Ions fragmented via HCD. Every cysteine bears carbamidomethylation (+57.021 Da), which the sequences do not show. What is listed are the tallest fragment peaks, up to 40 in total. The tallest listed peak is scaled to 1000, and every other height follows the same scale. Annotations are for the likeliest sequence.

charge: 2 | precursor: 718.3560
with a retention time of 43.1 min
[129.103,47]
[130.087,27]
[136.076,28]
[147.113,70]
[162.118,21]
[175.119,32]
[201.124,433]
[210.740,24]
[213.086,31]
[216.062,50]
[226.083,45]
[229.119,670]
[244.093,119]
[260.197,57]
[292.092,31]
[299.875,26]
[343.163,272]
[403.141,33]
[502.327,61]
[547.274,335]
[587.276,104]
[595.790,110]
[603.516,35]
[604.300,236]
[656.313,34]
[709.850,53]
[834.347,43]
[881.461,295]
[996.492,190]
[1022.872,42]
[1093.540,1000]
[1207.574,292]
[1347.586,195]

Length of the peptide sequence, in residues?
It has 12 residues.

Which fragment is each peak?
147.113 → y(1) +K
260.197 → y(2) +L
502.327 → y(4) +EI
881.461 → y(7) +YSE
996.492 → y(8) +D
1093.540 → y(9) +P
547.274 → y(9)(2+)
1207.574 → y(10) +N
604.300 → y(10)(2+)
229.119 → b(2) +VE
343.163 → b(3) +N
129.103 → y(1)-H2O
130.087 → y(1)-NH3
595.790 → y(10)-NH3(2+)
201.124 → a(2)
709.850 → precursor-NH3(2+)
213.086 → PD internal
226.083 → EN-H2O internal
244.093 → EN internal
136.076 → immonium Y

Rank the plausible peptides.
* VENPDYSEEILK (99%)